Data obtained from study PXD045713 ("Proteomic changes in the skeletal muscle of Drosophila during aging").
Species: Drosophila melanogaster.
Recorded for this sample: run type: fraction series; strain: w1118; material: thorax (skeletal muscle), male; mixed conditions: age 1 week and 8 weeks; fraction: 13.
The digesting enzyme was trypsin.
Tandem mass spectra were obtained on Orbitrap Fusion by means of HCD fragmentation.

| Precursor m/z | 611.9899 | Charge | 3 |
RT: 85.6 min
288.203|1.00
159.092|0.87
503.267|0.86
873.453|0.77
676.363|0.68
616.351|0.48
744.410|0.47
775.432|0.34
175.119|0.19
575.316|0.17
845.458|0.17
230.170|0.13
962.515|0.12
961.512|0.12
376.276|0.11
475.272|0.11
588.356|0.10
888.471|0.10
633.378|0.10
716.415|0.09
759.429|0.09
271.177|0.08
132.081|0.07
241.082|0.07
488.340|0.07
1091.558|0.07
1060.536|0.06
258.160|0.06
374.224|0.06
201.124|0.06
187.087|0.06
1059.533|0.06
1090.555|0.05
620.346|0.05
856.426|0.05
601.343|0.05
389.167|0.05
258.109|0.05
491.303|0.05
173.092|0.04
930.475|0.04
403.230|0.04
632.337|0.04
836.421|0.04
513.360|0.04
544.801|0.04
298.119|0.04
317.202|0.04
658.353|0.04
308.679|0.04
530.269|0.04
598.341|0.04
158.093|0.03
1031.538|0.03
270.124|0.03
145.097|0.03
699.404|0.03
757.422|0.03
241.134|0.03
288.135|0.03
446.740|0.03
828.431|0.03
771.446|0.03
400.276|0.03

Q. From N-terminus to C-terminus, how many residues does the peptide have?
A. 14 residues long.

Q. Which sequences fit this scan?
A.
  (+229.16)-SGELQEWVTATDIR (almost certain)

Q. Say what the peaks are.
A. [(145.097, "int TA-CO"), (158.093, "y1-NH3"), (159.092, "imm W"), (173.092, "int TA"), (175.119, "y1"), (201.124, "int VT"), (230.170, "tag ion"), (258.109, "int QE"), (271.177, "y2-NH3"), (288.203, "y2"), (317.202, "b1"), (374.224, "b2"), (389.167, "int TATD"), (403.230, "y3"), (475.272, "a3"), (503.267, "b3"), (575.316, "y5"), (588.356, "a4"), (598.341, "b4-H2O"), (616.351, "b4"), (658.353, "y6-H2O"), (676.363, "y6"), (716.415, "a5"), (744.410, "b5"), (757.422, "y7-H2O"), (775.432, "y7"), (845.458, "a6"), (856.426, "b6-NH3"), (873.453, "b6"), (961.512, "y8"), (962.515, "y8 13C"), (1031.538, "a7"), (1059.533, "b7"), (1060.536, "b7 13C"), (1090.555, "y9"), (1091.558, "y9 13C")]

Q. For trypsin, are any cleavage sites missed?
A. It has none.

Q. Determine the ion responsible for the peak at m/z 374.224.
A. What appears at m/z 374.224 is b2, namely the first 2 residues (SG), charge 1+.

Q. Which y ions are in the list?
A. y1, y2, y3, y5, y6, y7, y8 and y9.